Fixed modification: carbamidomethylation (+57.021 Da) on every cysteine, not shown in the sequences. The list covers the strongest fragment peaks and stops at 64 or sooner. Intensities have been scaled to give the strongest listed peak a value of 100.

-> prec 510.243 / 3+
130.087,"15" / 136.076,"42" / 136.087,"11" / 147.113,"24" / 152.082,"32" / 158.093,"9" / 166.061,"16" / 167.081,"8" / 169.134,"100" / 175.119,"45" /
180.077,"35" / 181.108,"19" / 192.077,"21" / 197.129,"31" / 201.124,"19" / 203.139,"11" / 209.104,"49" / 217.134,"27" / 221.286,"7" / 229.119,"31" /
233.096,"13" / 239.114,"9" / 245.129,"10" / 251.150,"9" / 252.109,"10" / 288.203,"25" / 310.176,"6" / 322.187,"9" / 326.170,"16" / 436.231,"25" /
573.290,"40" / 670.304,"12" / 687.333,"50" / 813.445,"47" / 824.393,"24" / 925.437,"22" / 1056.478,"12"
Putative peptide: FPVEMTHNHNFR
Confidence: 0.99
Elemental formula: C68H97N21O18S
Intensity explained: 34%
Species: Equus caballus
Observed mass: 1527.707 Da
Stretches of unproven order: F1-P2, V3-E4
Marked peaks: y5 = 687.333; y1 = 175.119; y4 = 573.290; a2 = 217.134; y3 = 436.231; y6 = 824.393; y7 = 925.437; internal PVE = 326.170; y5-NH3 = 670.304; y8 = 1056.478; b2 = 245.129; y1-NH3 = 158.093; y2 = 322.187

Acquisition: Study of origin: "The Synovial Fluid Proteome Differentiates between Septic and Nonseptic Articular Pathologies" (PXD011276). Sample from Equus caballus. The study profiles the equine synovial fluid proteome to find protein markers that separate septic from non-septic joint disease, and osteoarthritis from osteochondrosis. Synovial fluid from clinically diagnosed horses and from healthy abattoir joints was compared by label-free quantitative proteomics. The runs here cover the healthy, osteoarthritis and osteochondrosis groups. Sample conditions: material: synovial fluid; health: osteochondrosis; extract: ProteoMiner low-abundance protein enrichment, on-bead tryptic digest. The proteins had been digested by trypsin. The mass spectrometer used for acquisition was Q Exactive.